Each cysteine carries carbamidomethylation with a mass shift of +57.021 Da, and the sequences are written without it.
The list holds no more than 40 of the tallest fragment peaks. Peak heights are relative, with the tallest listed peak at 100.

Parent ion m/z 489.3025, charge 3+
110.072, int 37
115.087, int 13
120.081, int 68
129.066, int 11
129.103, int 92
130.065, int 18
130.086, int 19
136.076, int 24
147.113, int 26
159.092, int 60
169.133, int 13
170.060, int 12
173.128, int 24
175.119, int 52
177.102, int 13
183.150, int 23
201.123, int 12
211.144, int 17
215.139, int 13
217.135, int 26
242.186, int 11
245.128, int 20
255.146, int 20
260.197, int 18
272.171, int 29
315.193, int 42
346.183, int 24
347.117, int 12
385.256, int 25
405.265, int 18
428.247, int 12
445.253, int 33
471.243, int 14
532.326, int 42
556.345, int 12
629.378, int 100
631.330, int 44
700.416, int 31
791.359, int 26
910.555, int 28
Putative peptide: KGELKPLAPFIPR (confidence 0.99)
Formula: C70H116N18O16 | Matched intensity: 49% | Bond coverage: 8 of 12 | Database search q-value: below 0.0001 | Protein: Vacuolar protein sorting-associated protein 41 homolog (DPMN_060078, A0A9D4C4Y4) | Protein positions: 459-471 | Organism: Dreissena polymorpha
Ion assignments: imm. F 120.08, y1 175.12, int. PL-CO 183.15, int. PL 211.14, int. PF-CO 217.14, int. LK 242.19, int. PF 245.13, y2-NH3 255.15, y2 272.17, y5²⁺ 315.19, y3 385.26, b4 428.25, y4 532.33, b5 556.35, y5 629.38, y6 700.42, y8 910.56

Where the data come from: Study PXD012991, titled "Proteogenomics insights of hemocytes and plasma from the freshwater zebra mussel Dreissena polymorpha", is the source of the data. Derived from Dreissena polymorpha. Peptides were produced with trypsin as the protease. The mass spectrometer was Q Exactive.